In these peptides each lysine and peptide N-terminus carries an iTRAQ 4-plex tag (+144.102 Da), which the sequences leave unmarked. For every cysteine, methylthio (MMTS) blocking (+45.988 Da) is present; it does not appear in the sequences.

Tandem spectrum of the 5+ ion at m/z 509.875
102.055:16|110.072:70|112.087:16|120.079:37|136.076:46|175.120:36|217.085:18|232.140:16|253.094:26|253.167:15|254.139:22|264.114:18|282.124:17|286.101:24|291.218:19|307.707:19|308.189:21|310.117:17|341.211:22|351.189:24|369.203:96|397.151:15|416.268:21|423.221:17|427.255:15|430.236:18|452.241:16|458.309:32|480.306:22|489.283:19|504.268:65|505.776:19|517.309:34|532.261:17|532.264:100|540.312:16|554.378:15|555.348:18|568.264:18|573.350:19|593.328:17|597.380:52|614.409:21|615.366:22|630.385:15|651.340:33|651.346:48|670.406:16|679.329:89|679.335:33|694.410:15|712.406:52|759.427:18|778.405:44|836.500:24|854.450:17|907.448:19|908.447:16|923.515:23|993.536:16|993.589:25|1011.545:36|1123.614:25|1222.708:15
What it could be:
* SHYFVESESLVISGHDGILRR (99%)
Theoretical neutral mass: 2544.3207 Da; Explained intensity: 58%; Cleavages seen: 12 of 20; From protein: Fructose-1,6-bisphosphatase (glpX, A0A2W1K1G0); Protein's organism: Acidithiobacillus ferrooxidans; Measured neutral mass: 2544.339 Da; Order not fixed by the main ion series: S7-L10, G14-D16, G17-R20
Peak labels: {"immonium E": 102.06, "immonium H": 110.07, "immonium R-NH3": 112.09, "immonium F": 120.08, "immonium Y": 136.08, "y1": 175.12, "b1": 232.14, "internal-HD": 253.09, "y5^2": 307.71, "internal-GHD": 310.12, "a2": 341.21, "b2-H2O": 351.19, "b2": 369.20, "a3": 504.27, "y9^2": 505.78, "b3": 532.26, "y5-NH3": 597.38, "y5": 614.41, "a4": 651.34, "b4": 679.33, "y6-NH3": 712.41, "b5": 778.41, "b6": 907.45, "b6 13C": 908.45, "y8": 923.52, "y9-NH3": 993.54, "y10": 1123.61, "y11": 1222.71}

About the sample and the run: Sample: Acidithiobacillus ferrooxidans ATCC 53993. Recorded for this sample: strain: ATCC 53993; material: cells; itraq mix: control (114), adapted to 100 mM CdSO4 (115), 60 min shock in 75 mM CdSO4 (116). The sample was digested using trypsin. Instrument | TripleTOF 5600.